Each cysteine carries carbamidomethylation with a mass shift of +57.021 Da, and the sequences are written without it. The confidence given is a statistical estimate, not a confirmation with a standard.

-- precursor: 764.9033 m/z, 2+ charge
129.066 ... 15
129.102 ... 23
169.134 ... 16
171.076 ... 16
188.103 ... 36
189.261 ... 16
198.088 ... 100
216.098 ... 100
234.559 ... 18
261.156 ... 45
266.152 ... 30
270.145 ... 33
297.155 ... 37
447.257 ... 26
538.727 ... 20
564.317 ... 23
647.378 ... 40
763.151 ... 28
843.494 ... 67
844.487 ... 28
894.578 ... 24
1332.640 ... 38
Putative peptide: NTVEGNAPVSISVNK (prob. 0.90)
Mods: none; Stretches of unproven order: N1-T2, V3-A7, P8-V9, S10-I11, S12-V13, N14-K15
Fragment assignments: 129.102 is y1-H2O, 188.103 is a2, 198.088 is b2-H2O, 216.098 is b2, 261.156 is y2, 297.155 is b3-H2O, 447.257 is y4, 647.378 is y6, 843.494 is y8

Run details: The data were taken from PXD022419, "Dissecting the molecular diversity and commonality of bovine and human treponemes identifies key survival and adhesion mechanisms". Sample conditions: material: cell pellet. Proteolysis was carried out with trypsin. The experiment used Q Exactive as its mass spectrometer.